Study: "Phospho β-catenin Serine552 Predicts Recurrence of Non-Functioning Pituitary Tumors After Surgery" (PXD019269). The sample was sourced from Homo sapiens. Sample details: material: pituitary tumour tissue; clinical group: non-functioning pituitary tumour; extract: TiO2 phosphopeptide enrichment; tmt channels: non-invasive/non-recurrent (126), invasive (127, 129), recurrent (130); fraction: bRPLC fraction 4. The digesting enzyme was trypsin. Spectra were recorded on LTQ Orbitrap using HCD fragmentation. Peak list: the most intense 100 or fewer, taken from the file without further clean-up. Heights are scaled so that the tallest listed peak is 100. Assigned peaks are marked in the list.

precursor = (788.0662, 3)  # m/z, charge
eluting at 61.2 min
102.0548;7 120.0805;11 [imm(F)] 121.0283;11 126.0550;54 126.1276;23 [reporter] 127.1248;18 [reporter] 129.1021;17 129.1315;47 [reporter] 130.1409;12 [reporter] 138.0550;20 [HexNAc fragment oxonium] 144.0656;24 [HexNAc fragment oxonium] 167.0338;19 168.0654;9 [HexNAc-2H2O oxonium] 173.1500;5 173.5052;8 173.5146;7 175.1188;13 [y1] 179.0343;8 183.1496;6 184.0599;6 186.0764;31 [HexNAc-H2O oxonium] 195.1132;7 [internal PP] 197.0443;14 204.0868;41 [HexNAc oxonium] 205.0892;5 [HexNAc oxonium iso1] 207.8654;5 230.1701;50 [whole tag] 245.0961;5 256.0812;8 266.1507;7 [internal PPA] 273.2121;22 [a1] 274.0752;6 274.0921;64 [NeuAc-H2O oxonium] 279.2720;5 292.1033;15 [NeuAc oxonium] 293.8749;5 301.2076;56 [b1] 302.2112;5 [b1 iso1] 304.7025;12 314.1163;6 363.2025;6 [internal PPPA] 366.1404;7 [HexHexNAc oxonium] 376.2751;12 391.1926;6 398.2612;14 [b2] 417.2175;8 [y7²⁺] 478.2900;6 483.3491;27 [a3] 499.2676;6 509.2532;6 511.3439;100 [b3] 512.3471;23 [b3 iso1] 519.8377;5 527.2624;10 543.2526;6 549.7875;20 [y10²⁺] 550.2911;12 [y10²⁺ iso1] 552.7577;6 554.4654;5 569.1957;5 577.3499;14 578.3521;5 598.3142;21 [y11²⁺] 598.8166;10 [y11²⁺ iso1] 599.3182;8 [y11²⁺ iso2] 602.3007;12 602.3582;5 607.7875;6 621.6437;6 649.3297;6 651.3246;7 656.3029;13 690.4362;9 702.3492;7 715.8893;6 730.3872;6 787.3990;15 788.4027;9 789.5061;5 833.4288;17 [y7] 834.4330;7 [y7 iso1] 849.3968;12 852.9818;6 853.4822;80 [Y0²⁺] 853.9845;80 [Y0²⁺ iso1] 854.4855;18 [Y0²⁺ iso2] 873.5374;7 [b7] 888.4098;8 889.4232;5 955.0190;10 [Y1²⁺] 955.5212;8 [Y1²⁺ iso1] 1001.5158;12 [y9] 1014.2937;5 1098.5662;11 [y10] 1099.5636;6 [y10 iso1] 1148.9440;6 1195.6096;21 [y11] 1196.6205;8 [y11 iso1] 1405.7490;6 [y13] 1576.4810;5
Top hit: [TMT6plex]-APLPPPAPS[Glycan:O-HexNAc1Hex1NeuAc1]QFQAR (90%)
Modified residues: a TMT 6/10/11-plex tag on the N-terminus and O-linked sugar of composition HexNAc1Hex1NeuAc1 on S9 | Chemical formula: C101[13C]4H165N22[15N]O38 | Monoisotopic mass: 2361.1790 Da | Error: -1.0 ppm | Cleavages seen: 7 of 13 | Organism: Homo sapiens | Neutral mass: 2361.177 Da | Stretches of unproven order: P6-A7, P8-A13